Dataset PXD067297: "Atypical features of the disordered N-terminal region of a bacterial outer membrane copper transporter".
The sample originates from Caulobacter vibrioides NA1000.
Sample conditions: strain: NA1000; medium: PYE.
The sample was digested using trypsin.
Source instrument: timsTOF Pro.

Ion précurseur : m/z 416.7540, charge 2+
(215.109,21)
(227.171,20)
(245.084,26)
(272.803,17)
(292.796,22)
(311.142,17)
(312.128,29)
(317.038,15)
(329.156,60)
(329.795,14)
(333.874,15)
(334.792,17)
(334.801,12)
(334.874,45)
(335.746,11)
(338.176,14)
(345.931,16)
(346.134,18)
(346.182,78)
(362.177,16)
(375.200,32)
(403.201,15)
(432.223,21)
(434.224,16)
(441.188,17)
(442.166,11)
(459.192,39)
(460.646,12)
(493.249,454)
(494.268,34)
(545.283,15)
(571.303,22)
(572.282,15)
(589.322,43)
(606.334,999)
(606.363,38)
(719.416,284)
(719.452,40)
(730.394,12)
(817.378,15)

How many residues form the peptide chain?
It contains 7 residues.

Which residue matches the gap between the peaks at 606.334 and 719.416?
Measured gap 113.082 versus residue mass 113.084: a match to leucine or isoleucine (L/I).

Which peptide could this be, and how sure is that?
* LLLFNGR (98%)

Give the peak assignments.
- y5, 606.334
- y4, 493.249
- y6, 719.416
- y3, 346.182
- y3-NH3, 329.156
- internal-LFN, 375.200
- internal-LFNG, 432.223
- b2, 227.171

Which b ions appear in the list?
b2.